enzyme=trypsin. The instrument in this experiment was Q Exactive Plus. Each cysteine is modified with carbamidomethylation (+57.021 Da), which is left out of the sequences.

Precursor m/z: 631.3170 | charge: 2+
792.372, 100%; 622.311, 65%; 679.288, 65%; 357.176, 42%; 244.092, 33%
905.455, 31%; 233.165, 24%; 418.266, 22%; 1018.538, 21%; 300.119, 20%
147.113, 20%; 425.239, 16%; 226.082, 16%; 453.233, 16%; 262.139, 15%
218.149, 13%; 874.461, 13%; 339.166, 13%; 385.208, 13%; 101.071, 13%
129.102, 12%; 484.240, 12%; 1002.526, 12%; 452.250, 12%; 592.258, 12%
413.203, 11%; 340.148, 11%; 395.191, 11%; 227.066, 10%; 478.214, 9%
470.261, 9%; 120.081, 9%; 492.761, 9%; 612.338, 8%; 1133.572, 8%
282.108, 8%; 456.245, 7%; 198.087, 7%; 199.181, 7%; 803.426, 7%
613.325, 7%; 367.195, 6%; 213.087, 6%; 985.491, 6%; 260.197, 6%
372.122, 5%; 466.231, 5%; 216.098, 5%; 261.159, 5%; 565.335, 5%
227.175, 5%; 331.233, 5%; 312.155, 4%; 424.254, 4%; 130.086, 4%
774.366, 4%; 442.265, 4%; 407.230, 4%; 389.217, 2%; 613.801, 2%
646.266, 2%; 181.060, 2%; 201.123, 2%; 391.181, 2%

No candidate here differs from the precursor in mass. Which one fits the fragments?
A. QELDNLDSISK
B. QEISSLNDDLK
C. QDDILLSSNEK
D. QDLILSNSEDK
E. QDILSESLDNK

Pick D, QDLILSNSEDK.

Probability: 99%
Peaks accounted for:
147.113	y1
262.139	y2
391.181	y3
478.214	y4
592.258	y5
679.288	y6
340.148	y6²⁺
792.372	y7
905.455	y8
453.233	y8²⁺
1018.538	y9
1133.572	y10
244.092	b2
357.176	b3
470.261	b4
129.102	y1-H2O
130.086	y1-NH3
774.366	y7-H2O
226.082	b2-H2O
227.066	b2-NH3
339.166	b3-H2O
452.250	b4-H2O
565.335	b5-H2O
101.071	a1
216.098	a2
442.265	a4
622.311	precursor-H2O²⁺
199.181	int LI-CO
201.123	int LS
227.175	int LI